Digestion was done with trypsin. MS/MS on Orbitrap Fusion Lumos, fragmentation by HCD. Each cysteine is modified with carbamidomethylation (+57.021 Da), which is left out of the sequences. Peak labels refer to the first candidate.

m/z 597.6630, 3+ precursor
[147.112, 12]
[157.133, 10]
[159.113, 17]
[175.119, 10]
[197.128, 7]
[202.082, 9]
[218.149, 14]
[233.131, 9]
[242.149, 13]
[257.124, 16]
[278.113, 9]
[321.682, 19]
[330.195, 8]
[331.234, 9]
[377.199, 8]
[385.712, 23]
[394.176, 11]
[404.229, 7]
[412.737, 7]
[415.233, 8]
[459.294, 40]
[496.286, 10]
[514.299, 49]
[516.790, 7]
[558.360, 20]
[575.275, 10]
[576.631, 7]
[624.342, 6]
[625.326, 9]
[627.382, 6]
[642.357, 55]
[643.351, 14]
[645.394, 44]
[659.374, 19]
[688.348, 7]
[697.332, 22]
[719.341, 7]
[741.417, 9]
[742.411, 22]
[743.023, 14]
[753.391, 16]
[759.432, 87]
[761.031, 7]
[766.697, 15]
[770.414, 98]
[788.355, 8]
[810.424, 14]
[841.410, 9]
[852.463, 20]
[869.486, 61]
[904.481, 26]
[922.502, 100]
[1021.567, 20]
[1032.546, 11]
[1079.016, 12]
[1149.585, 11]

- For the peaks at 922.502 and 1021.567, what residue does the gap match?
  Measured gap 99.065 versus residue mass 99.068: a match to valine (V).

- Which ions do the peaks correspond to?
  147.112 -> y1 +K, 218.149 -> y2 +A, 331.234 -> y3 +L, 459.294 -> y5 +GA, 558.360 -> y6 +V, 645.394 -> y7 +S, 759.432 -> y8 +N, 922.502 -> y9 +Y, 1021.567 -> y10 +V, 415.233 -> b4, 514.299 -> b5 +V, 642.357 -> b6 +Q, 321.682 -> b6^2, 770.414 -> b7 +Q, 385.712 -> b7^2, 869.486 -> b8 +V, 1032.546 -> b9 +Y, 627.382 -> y7-H2O, 741.417 -> y8-H2O, 742.411 -> y8-NH3, 904.481 -> y9-H2O, 496.286 -> b5-H2O, 624.342 -> b6-H2O, 625.326 -> b6-NH3, 753.391 -> b7-NH3, 377.199 -> b7-NH3^2, 852.463 -> b8-NH3, 202.082 -> internal-NS, 242.149 -> internal-GAL, 257.124 -> internal-QQ, 278.113 -> internal-YN

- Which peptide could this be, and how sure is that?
  KGQTVQQVYNSVGALAK
Confidence: 99%

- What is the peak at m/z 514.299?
  The signal at m/z 514.299 corresponds to b5, namely the first 5 residues (KGQTV), charge 1+.